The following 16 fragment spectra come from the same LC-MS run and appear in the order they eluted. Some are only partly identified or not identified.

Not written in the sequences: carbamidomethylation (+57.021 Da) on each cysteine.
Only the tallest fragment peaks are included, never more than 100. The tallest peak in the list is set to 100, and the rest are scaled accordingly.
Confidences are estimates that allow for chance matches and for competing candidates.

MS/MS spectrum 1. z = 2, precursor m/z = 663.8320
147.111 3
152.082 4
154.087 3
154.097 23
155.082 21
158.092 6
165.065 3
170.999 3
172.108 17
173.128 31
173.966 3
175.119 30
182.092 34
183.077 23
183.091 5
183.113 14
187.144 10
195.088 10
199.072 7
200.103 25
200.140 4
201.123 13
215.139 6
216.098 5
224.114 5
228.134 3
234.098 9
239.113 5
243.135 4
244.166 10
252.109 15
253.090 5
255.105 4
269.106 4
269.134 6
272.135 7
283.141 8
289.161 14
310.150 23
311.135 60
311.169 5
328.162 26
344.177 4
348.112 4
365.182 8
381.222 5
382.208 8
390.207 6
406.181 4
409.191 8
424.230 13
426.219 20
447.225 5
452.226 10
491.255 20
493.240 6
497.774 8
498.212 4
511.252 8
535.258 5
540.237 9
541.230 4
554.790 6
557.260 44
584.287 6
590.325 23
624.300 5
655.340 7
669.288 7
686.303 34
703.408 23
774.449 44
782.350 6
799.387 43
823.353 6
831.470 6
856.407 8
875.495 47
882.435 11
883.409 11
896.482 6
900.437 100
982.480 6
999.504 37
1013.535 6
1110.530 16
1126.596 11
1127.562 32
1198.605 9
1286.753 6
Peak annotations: 158.092: y1-NH3 | 172.108: a2 | 173.128: internal VT-CO | 175.119: y1 | 182.092: b2-H2O | 183.077: b2-NH3 | 183.113: internal VT-H2O | 187.144: internal TL-CO | 200.103: b2 | 200.140: internal QV-CO | 201.123: internal VT | 215.139: internal TL | 224.114: internal HN-CO | 228.134: internal QV | 243.135: internal LE | 252.109: internal HN | 269.106: internal MH | 272.135: y2-NH3 | 289.161: y2 | 310.150: b3-H2O | 311.135: b3-NH3 | 328.162: b3 | 409.191: y3-NH3 | 426.219: y3 | 491.255: y8-H2O++ | 511.252: b5-NH3 | 540.237: y4-NH3 | 557.260: y4 | 686.303: y5 | 799.387: y6 | 883.409: y7-NH3 | 900.437: y7 | 982.480: y8-NH3 | 999.504: y8 | 1110.530: y9-NH3 | 1127.562: y9 | 1198.605: y10
First choice: QAQVTLEMHNR (confident)
Precursor error: -1.2 ppm; Matched intensity: 62%; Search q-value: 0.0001; From protein: 5-methyltetrahydropteroyltriglutamate--homocysteine S-methyltransferase (MMYC01_210175, A0A175VRB1); Protein positions: 406-416

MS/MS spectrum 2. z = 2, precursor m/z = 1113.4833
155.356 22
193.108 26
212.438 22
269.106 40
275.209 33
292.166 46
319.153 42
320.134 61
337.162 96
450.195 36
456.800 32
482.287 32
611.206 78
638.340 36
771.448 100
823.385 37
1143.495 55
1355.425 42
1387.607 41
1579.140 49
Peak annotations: 269.106: internal HM | 275.209: y2 | 292.166: internal YK | 319.153: b3-H2O | 320.134: b3-NH3 | 337.162: b3 | 450.195: b4-H2O | 611.206: b5-NH3 | 638.340: y5 | 1143.495: y9
First choice: QAHMCVLNESCEEEAYKK (possible)

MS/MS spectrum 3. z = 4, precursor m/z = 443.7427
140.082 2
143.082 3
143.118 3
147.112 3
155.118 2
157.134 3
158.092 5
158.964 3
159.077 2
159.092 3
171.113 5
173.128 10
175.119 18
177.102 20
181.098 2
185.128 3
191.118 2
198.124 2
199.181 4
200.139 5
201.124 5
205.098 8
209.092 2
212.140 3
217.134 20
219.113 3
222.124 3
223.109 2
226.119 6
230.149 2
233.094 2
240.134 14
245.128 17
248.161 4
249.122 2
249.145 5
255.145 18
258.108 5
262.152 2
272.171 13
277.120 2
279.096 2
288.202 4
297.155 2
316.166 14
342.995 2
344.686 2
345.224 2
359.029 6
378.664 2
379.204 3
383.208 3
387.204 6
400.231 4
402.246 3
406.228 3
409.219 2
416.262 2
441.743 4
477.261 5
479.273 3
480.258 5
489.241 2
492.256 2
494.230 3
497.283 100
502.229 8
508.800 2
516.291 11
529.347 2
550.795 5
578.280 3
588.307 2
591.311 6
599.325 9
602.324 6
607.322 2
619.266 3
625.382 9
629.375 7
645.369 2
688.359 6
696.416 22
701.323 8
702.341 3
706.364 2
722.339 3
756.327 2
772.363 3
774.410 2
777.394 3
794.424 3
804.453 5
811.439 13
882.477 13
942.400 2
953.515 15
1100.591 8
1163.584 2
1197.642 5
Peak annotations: 143.082: internal AA | 143.118: a2 | 158.092: y1-NH3 | 171.113: b2 | 175.119: y1 | 177.102: internal GF-CO | 191.118: internal FA-CO | 198.124: internal PQ-CO | 200.139: internal AK | 205.098: internal GF | 217.134: internal PF-CO | 219.113: internal FA | 226.119: internal PQ | 245.128: internal PF | 249.122: internal FE-CO | 249.145: y4++ | 255.145: y2-NH3 | 258.108: internal AAD | 272.171: y2 | 277.120: internal FE | 316.166: internal PFA | 383.208: y3-NH3 | 387.204: internal PFAA | 400.231: y3 | 406.228: y7++ | 441.743: y8++ | 477.261: y9++ | 479.273: y4-H2O | 480.258: y4-NH3 | 497.283: y4 | 502.229: internal PFAAD | 550.795: y10++ | 599.325: y11++ | 625.382: y5 | 696.416: y6 | 794.424: y7-NH3 | 811.439: y7 | 882.477: y8 | 953.515: y9 | 1100.591: y10 | 1197.642: y11
First choice: LGFEKPFAADAKPQPR (confident)
Precursor error: -0.0 ppm; Matched intensity: 67%; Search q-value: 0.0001; From protein: Vacuolar import and degradation protein 27 (MMYC01_207714, A0A175VVL8); Protein positions: 657-672

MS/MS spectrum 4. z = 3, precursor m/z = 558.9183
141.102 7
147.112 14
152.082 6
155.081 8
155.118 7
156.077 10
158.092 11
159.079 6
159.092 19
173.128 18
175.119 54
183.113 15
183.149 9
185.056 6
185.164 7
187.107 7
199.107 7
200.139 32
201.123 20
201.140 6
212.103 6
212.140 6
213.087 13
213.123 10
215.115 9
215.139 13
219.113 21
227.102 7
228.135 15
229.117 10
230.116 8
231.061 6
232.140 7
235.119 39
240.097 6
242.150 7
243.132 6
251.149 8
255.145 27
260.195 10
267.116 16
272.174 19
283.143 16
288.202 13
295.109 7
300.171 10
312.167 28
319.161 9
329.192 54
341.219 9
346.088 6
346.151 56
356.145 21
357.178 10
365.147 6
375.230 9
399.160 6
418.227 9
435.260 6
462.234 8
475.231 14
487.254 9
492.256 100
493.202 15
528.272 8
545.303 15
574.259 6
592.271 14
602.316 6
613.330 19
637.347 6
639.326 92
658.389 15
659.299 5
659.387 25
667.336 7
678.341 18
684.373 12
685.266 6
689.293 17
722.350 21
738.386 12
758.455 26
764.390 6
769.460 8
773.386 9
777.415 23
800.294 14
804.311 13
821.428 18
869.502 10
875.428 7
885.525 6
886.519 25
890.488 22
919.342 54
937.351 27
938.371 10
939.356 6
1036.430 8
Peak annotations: 155.081: internal GP | 158.092: y1-NH3 | 175.119: y1 | 199.107: internal PE-CO | 201.123: internal EV-CO | 227.102: internal PE | 229.117: internal EV | 231.061: internal DD | 235.119: b2 | 255.145: y2-NH3 | 272.174: y2 | 312.167: y3-NH3 | 329.192: y3 | 346.088: internal DDD | 346.151: b3-H2O | 356.145: internal PEE | 475.231: y4-NH3 | 492.256: y4 | 493.202: b4 | 574.259: b5-H2O | 592.271: b5 | 639.326: y5 | 685.266: internal PEEVDD | 689.293: b6-H2O | 738.386: y6 | 804.311: b7-H2O | 919.342: b8-H2O | 937.351: b8 | 1036.430: b9
First choice: HPEEVDDDVFYGPR (confident)
Precursor error: +0.5 ppm; Matched intensity: 48%; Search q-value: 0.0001; From protein: Ornithine carbamoyltransferase, mitochondrial (MMYC01_201400, A0A175WCK4); Protein positions: 316-329

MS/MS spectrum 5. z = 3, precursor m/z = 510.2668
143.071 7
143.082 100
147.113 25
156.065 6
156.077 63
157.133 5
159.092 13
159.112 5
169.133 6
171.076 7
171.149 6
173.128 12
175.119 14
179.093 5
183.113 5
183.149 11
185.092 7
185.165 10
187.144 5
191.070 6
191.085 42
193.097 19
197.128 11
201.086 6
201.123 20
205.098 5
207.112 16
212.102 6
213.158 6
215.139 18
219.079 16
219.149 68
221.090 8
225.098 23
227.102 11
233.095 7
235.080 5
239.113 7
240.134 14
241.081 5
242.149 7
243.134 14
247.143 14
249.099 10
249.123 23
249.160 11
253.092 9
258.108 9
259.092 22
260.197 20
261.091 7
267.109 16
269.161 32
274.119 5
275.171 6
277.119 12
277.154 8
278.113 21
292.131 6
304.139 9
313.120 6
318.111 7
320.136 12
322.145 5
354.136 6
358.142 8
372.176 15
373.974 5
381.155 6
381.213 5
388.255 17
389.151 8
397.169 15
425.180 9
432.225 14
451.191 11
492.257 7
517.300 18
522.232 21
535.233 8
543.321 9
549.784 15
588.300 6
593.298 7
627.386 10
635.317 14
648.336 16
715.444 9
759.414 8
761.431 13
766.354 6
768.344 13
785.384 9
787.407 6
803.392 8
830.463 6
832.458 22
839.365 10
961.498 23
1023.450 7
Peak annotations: 147.113: y1 | 219.149: a2 | 242.149: internal GAL | 247.143: b2 | 258.108: internal EGA | 260.197: y2 | 318.111: internal MEG | 381.213: y7++ | 388.255: y4 | 389.151: internal MEGA | 425.180: internal SHEA | 432.225: b8-H2O++ | 451.191: internal PSHE | 517.300: y5 | 522.232: internal PSHEA | 549.784: y10++ | 593.298: y11++ | 635.317: internal PSHEAL | 648.336: y6 | 761.431: y7 | 832.458: y8 | 961.498: y9
First choice: VFPSHEALMEGALK (confident)
Precursor error: +2.0 ppm; Matched intensity: 28%; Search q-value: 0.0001; From protein: Probable enoyl-CoA hydratase, mitochondrial (MMYC01_204105, A0A175WBW3); Protein positions: 221-234

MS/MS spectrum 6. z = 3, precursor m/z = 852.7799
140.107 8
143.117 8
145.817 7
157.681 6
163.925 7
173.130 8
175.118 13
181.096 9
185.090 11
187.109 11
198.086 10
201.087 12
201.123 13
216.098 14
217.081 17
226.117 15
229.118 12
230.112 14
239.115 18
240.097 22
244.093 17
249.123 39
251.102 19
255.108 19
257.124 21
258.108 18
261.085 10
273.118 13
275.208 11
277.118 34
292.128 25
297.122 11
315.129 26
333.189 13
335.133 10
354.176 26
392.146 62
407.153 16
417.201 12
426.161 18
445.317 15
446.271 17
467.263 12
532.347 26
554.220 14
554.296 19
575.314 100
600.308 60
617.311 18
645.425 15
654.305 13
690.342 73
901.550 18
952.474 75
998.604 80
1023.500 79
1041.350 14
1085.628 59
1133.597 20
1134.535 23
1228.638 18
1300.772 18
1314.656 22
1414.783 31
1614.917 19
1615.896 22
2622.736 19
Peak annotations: 240.097: internal GEA-H2O | 244.093: internal GGE | 255.108: b3-H2O | 258.108: internal GEA | 273.118: b3 | 275.208: y2 | 315.129: internal GGEA | 354.176: internal PQQ | 417.201: internal SLDT | 445.317: y4 | 467.263: internal PQQL | 532.347: y5 | 554.296: internal PQQLS | 645.425: y6 | 901.550: y8 | 998.604: y9 | 1085.628: y10 | 1133.597: y22-H2O++ | 1414.783: y13 | 1614.917: y15
First choice: GSQQQGGEAVSLDTLSPQQLSAVKK (probable)
Precursor error: -0.5 ppm; Matched intensity: 31%; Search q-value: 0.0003; From protein: Prefoldin subunit 5 (MMYC01_210102, A0A175VPD9); Protein positions: 5-29

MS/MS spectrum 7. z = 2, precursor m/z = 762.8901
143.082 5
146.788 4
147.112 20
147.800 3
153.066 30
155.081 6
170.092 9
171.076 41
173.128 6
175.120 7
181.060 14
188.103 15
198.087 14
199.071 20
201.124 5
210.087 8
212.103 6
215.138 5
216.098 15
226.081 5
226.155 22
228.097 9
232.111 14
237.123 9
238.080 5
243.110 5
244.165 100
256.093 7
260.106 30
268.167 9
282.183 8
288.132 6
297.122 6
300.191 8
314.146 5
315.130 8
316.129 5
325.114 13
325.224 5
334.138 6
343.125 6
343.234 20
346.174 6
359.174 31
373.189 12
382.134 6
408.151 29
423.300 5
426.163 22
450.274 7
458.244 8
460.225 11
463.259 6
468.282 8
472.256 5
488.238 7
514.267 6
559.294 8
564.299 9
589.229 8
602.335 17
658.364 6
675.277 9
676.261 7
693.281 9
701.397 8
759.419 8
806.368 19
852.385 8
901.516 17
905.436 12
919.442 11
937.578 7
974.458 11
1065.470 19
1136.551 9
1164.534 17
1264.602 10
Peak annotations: 147.112: y1 | 188.103: a2 | 198.087: b2-H2O | 199.071: b2-NH3 | 216.098: b2 | 226.155: y2-H2O | 244.165: y2 | 256.093: b3-NH3 | 282.183: internal SLV-H2O | 300.191: internal SLV | 325.224: y3-H2O | 343.125: b4-NH3 | 343.234: y3 | 359.174: internal VCV | 373.189: internal LVC | 458.244: internal VCVV | 460.225: internal SLVC | 472.256: internal LVCV | 602.335: y5 | 693.281: b7-H2O | 701.397: y6 | 806.368: b8-H2O | 901.516: y8 | 905.436: b9-H2O | 1065.470: b10-H2O | 1164.534: b11-H2O
First choice: QSGSTYSLVCVVPK (confident)
Precursor error: +0.2 ppm; Matched intensity: 48%; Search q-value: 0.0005; From protein: Glutathione-dependent formaldehyde-activating enzyme (MMYC01_208086, A0A175VZ96); Protein positions: 35-48

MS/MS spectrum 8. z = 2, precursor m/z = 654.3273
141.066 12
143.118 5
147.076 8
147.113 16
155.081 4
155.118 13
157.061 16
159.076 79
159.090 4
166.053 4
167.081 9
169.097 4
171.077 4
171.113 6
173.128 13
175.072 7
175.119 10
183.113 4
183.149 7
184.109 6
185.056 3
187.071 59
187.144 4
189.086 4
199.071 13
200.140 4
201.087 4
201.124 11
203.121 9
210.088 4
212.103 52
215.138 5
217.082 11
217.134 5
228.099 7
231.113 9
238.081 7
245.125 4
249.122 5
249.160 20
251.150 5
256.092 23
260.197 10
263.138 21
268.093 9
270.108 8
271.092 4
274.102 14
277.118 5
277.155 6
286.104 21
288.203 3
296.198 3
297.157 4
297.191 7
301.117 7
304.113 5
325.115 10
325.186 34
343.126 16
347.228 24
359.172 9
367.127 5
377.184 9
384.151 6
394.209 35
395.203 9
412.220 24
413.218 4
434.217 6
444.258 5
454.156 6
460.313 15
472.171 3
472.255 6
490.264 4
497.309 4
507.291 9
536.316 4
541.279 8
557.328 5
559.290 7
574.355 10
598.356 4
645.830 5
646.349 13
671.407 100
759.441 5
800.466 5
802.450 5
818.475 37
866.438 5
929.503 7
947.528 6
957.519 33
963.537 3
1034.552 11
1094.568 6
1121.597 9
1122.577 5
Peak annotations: 147.113: y1 | 159.076: a2 | 187.071: b2 | 256.092: b3-H2O | 260.197: y2 | 274.102: b3 | 286.104: internal SSE-H2O | 304.113: internal SSE | 325.186: internal PNL | 343.126: b4-H2O | 347.228: y3 | 359.172: internal FPN | 412.220: internal PNLS | 460.313: y4 | 472.171: b5-H2O | 472.255: internal FPNL | 557.328: y5-NH3 | 574.355: y5 | 671.407: y6 | 800.466: y7-H2O | 818.475: y7 | 929.503: y8-H2O | 947.528: y8 | 1034.552: y9
First choice: DASSEFPNLSIK (confident)
Precursor error: -0.3 ppm; Matched intensity: 47%; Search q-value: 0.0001; From protein: Mannose-1-phosphate guanyltransferase (MMYC01_200479, A0A175WJ71); Protein positions: 87-98

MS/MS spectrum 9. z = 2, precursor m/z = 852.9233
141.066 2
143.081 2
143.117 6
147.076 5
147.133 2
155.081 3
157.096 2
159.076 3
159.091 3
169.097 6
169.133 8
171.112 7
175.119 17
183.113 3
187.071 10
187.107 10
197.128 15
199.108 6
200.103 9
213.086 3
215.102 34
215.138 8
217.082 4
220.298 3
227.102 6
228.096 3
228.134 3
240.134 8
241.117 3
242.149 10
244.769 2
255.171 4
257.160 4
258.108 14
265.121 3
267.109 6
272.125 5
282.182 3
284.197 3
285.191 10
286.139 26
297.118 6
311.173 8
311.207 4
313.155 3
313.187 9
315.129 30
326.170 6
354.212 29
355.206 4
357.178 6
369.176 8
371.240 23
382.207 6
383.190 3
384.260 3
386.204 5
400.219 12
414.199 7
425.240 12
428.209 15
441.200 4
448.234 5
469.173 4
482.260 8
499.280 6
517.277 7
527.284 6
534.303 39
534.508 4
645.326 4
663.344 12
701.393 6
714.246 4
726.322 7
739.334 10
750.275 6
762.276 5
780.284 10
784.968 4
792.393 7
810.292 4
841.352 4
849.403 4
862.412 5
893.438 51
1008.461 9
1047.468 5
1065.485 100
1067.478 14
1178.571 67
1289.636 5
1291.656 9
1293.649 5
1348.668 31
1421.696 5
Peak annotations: 143.081: internal AA | 143.117: internal GL-CO | 159.076: internal DA-CO | 169.133: internal PV-CO | 171.112: internal GL | 175.119: y1 | 187.071: internal DA | 187.107: a2 | 197.128: internal PV | 200.103: internal AAG | 215.102: b2 | 217.082: internal DT | 242.149: internal AGL | 257.160: y2-NH3 | 258.108: internal DAA | 284.197: internal GLL | 286.139: b3 | 313.187: internal AAGL | 315.129: internal DAAG | 354.212: y3-NH3 | 357.178: b4 | 371.240: y3 | 386.204: a5 | 414.199: b5 | 517.277: y4-NH3 | 527.284: b6 | 534.303: y4 | 663.344: y5 | 792.393: y6 | 893.438: y7 | 1008.461: y8 | 1047.468: y9-H2O | 1065.485: y9 | 1178.571: y10 | 1291.656: y11 | 1348.668: y12
First choice: VDAAGLLGDTEEYPVR (confident)
Precursor error: -2.7 ppm; Matched intensity: 66%; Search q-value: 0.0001; From protein: D-2-hydroxyglutarate dehydrogenase, mitochondrial (MMYC01_201184, A0A175WFG8); Protein positions: 442-457

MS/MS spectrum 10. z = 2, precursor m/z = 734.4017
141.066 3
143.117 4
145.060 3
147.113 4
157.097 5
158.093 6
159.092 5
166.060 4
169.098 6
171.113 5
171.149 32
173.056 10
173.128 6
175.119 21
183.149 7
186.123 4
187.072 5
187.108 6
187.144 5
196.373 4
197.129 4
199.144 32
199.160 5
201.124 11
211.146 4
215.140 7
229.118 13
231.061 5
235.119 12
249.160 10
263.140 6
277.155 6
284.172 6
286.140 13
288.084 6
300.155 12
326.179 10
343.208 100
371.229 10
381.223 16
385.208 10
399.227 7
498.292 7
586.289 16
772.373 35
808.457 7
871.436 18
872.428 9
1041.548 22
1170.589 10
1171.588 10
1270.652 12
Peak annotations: 143.117: internal GL-CO | 158.093: y1-NH3 | 159.092: immonium W | 169.098: internal PA | 171.113: internal GL | 171.149: a2 | 175.119: y1 | 187.072: internal EG | 199.144: b2 | 201.124: internal VE-CO | 229.118: internal VE | 286.140: internal VEG | 300.155: internal EGL | 326.179: y3-NH3 | 343.208: y3 | 385.208: internal VVEG | 586.289: y6 | 772.373: y7 | 871.436: y8 | 1041.548: y10 | 1170.589: y11 | 1171.588: y11 isotope
First choice: VVVEGLVWGADPAR (confident)
Precursor error: +0.5 ppm; Matched intensity: 66%; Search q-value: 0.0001; From protein: Protein N-terminal and lysine N-methyltransferase EFM7 (EFM7, A0A175VRI4); Protein positions: 146-159

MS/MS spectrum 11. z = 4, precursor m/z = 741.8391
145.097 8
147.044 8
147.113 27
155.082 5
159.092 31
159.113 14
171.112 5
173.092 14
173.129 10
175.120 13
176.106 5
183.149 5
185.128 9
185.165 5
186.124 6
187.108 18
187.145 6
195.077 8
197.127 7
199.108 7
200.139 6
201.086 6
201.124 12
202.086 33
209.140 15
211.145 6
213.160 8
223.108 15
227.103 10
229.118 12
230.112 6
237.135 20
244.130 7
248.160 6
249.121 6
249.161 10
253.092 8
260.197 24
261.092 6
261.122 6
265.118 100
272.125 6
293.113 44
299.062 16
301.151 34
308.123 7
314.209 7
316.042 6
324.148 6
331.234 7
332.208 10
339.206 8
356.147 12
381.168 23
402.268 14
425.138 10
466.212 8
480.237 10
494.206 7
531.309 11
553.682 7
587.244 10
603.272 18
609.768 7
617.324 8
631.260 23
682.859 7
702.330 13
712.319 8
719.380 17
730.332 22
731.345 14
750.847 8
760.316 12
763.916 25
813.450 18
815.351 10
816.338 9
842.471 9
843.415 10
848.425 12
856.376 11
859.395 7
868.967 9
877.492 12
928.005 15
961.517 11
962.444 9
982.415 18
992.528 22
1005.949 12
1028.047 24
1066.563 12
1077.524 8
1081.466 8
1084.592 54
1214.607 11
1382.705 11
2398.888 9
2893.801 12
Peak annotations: 147.113: y1 | 159.092: immonium W | 260.197: y2 | 265.118: a2 | 272.125: internal EAA | 293.113: b2 | 308.123: internal SYG | 314.209: y3-NH3 | 331.234: y3 | 381.168: internal GWH | 402.268: y4 | 480.237: internal GWHV | 494.206: internal SYGW | 531.309: y5 | 719.380: y7 | 750.847: y14++ | 815.351: y15++ | 848.425: y8 | 856.376: y16-NH3++ | 961.517: y9
First choice: YESYGWHVLTVEDGDHDLEGMEAAIK (probable)
Precursor error: -0.4 ppm; Matched intensity: 29%; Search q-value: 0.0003; From protein: Transketolase (MMYC01_200365, A0A175WHS9); Protein positions: 208-233

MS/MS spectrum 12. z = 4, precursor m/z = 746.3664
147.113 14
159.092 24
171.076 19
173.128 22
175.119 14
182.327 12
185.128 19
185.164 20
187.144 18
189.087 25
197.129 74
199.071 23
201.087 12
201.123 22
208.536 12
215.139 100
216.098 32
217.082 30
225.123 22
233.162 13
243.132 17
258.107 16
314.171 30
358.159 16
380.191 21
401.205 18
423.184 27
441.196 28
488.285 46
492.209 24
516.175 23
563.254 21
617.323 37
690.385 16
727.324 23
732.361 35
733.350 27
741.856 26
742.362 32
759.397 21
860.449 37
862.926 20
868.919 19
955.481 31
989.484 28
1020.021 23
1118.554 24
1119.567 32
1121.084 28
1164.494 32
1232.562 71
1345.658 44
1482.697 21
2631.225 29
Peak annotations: 171.076: internal TS-H2O | 173.128: internal SI-CO | 175.119: y1 | 185.128: internal AL | 189.087: internal TS | 199.071: internal DT-H2O | 201.087: internal EA | 201.123: internal SI | 215.139: a2 | 216.098: internal SQ | 217.082: internal DT | 225.123: b2-H2O | 243.132: b2 | 258.107: internal QE | 314.171: internal IEA | 358.159: b3 | 380.191: internal IEH | 401.205: internal ASIE | 441.196: b4-H2O | 488.285: y4 | 617.323: y5 | 727.324: b7-H2O | 732.361: y6 | 733.350: y12-NH3++ | 741.856: y12++ | 742.362: y12++ isotope | 860.449: y7 | 862.926: y14++ | 989.484: y8 | 1119.567: y19++ | 1232.562: y10 | 1345.658: y11 | 1482.697: y12
First choice: ELDTSQASIEALIEHLDQEKDEAIER (confident)
Precursor error: -3.4 ppm; Matched intensity: 66%; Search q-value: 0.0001; From protein: Structural maintenance of chromosomes protein (MMYC01_200275, A0A175WHE4); Protein positions: 997-1022

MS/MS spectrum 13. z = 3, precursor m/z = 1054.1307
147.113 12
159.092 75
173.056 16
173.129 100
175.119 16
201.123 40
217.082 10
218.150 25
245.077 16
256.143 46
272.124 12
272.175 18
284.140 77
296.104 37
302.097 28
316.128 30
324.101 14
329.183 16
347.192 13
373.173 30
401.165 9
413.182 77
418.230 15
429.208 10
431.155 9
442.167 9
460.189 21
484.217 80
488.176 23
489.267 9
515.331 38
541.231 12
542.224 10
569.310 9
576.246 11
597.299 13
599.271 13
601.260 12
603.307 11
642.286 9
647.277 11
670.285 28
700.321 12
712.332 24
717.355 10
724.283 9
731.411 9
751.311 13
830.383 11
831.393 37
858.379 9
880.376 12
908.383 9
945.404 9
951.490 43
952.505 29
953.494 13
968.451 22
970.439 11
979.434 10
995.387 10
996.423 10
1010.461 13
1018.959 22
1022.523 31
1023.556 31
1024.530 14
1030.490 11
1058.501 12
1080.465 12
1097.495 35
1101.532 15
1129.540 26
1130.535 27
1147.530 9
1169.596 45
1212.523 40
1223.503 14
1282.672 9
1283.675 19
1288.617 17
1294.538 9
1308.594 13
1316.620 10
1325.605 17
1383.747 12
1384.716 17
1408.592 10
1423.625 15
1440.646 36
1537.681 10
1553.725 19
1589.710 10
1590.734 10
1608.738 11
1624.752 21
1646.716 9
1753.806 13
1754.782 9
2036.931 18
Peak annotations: 147.113: y1 | 159.092: immonium W | 173.129: a2 | 201.123: b2 | 218.150: y2 | 272.124: internal VGD | 302.097: internal GDE | 329.183: y3-H2O | 347.192: y3 | 373.173: b4 | 401.165: internal VGDE | 413.182: internal PWE | 418.230: y4 | 431.155: internal DEW | 484.217: internal PWEA | 488.176: internal GDEW | 489.267: y5 | 576.246: internal YPWE | 597.299: internal PWEAI | 603.307: y6 | 670.285: b6-H2O | 700.321: y7-NH3 | 712.332: internal PWEAID | 717.355: y7 | 831.393: y8 | 968.451: y9 | 970.439: y17++ | 1010.461: y18-NH3++ | 1018.959: y18++ | 1080.465: y10-NH3 | 1097.495: y10 | 1212.523: y11 | 1308.594: y12-NH3 | 1325.605: y12 | 1423.625: y13-NH3 | 1440.646: y13 | 1553.725: y14 | 1624.752: y15 | 1753.806: y16 | 2036.931: y18
First choice: TVGDEWICYPWEAIDIDEHNNNAAEAK (probable)
Precursor error: -5.6 ppm; Matched intensity: 50%; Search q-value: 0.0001; From protein: Xanthine phosphoribosyltransferase 1 (MMYC01_209652, A0A175VQH6); Protein positions: 177-203

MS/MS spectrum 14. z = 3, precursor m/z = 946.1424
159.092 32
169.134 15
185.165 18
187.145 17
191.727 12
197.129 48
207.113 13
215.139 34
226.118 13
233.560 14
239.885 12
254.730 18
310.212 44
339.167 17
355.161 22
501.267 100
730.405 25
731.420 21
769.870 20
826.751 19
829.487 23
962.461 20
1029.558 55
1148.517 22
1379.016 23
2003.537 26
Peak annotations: 159.092: immonium W | 187.145: a2 | 197.129: b2-H2O | 215.139: b2 | 226.118: internal PAG | 310.212: b3-H2O | 355.161: internal PAGE | 501.267: y5 | 730.405: y7 | 1029.558: y10
First choice: LTLVGSAEMLQDTWFDAEVTKPAGEK (possible)

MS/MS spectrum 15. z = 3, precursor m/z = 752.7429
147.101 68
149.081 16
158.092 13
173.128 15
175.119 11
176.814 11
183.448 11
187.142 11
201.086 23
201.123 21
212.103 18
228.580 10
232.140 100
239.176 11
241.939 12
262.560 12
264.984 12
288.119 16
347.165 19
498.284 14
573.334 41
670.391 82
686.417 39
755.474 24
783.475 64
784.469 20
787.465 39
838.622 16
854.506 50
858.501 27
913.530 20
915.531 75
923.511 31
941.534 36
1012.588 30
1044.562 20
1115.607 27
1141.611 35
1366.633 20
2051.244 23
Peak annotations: 158.092: y1-NH3 | 173.128: internal SL-CO | 175.119: y1 | 201.086: internal AE | 201.123: internal SL | 232.140: y2 | 288.119: internal SAE | 347.165: y3 | 498.284: b10-NH3++ | 573.334: y5 | 670.391: b6 | 686.417: y6 | 755.474: a7 | 783.475: b7 | 787.465: y7 | 854.506: b8 | 858.501: y8 | 915.531: y9 | 941.534: b9 | 1012.588: b10 | 1044.562: y10 | 1115.607: y11 | 1141.611: b11
First choice: ARIESLIASAEAEGATILLDGR (confident)
Precursor error: -2.3 ppm; Matched intensity: 72%; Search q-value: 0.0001; From protein: methylmalonate-semialdehyde dehydrogenase (CoA acylating) (MMYC01_207644, A0A175VVB8); Protein positions: 412-433

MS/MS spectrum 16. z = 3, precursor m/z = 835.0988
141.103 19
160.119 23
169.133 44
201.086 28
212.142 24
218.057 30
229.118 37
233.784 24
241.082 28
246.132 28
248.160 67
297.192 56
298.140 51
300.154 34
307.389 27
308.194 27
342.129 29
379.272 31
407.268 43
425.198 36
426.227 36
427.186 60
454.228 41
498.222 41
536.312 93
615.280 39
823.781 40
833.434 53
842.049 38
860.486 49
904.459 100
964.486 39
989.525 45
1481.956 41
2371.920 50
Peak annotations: 248.160: y2 | 298.140: internal EPA | 300.154: internal AEV | 308.194: internal PPL | 407.268: internal PPLV | 454.228: b5 | 498.222: internal PAEEA | 860.486: b9 | 904.459: y8 | 989.525: b10
First choice: AGPVEPPLVEPAEEAIAEVVEETK (probable)
Precursor error: +0.2 ppm; Matched intensity: 34%; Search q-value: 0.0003; From protein: Paternally-expressed gene 3 protein (MMYC01_206218, A0A175VVU6); Protein positions: 758-781

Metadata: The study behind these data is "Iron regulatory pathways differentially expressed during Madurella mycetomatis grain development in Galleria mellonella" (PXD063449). The sample material stems from Madurella mycetomatis. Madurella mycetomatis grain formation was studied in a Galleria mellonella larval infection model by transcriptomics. Mycelia grown 7 days in iron-deplete medium, ground in liquid nitrogen, SDS lysis, FASP tryptic digest; 250 ng peptides on Dionex RSLCnano with Q Exactive, 2 h 13 min gradient, Top15 DDA; Proteome Discoverer search. Conditions of this sample: strain: MM55; material: mycelia; treatment: iron limitation; time: 7 days; medium: iron-deplete yeast nitrogen base with glucose and glutamine, pH 6.5; extract: SDS lysate, FASP tryptic digest. Peptides were produced with trypsin as the protease. How were the spectra acquired? On Q Exactive, using HCD.